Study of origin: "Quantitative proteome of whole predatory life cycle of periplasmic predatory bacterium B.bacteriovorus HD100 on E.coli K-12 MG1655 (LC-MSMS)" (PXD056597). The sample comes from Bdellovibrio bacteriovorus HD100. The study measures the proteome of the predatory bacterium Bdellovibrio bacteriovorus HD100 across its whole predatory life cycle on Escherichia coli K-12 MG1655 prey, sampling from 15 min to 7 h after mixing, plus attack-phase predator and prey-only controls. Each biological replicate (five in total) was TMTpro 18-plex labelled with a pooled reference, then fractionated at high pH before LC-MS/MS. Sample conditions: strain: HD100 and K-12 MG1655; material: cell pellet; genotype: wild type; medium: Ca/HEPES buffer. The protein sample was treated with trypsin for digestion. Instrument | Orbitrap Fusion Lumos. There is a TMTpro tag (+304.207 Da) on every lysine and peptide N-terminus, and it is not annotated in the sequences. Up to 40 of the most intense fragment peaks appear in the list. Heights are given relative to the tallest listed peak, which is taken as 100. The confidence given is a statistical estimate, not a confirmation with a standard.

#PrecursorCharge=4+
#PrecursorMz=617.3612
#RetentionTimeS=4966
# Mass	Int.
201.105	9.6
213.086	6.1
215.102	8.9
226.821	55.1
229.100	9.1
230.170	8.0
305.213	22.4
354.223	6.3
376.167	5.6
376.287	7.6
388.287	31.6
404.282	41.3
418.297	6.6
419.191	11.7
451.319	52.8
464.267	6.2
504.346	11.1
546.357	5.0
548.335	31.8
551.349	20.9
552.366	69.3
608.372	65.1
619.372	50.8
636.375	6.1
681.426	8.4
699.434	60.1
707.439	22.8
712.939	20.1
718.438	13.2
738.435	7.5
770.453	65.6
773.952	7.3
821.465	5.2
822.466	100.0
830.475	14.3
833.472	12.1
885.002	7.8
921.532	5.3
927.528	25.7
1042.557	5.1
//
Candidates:
1. VFGVDVAKDPMFTK (0.99)
Mods: only the fixed ones
Formula: C96[13C]21H187N19[15N]6O29S
Monoisotopic mass: 2465.4174 Da
Intensity explained: 83%
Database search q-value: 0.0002
From protein: Putative ATP-binding component of a transport system (yadG, Q6ML88)
Residues: 65-78
Species: Bdellovibrio bacteriovorus
Precursor neutral mass: 2465.416 Da
Residues the ladder does not order: A7-K8
Fragment ions: {"PM-CO internal": 201.105, "DP internal": 213.086, "VD internal": 215.102, "PM internal": 229.100, "intact tag": 305.213, "PMF internal": 376.167, "a1": 376.287, "b1": 404.282, "FGVD internal": 419.191, "y1": 451.319, "y5 2+": 464.267, "AK internal": 504.346, "KD internal": 548.335, "b2": 551.349, "y2": 552.366, "b3": 608.372, "AKD internal": 619.372, "y3-H2O": 681.426, "y3": 699.434, "b4": 707.439, "b8 2+": 712.939, "DVAK internal": 718.438, "b9 2+": 770.453, "b5": 822.466, "y4": 830.475, "b6": 921.532, "y5": 927.528, "y6": 1042.557}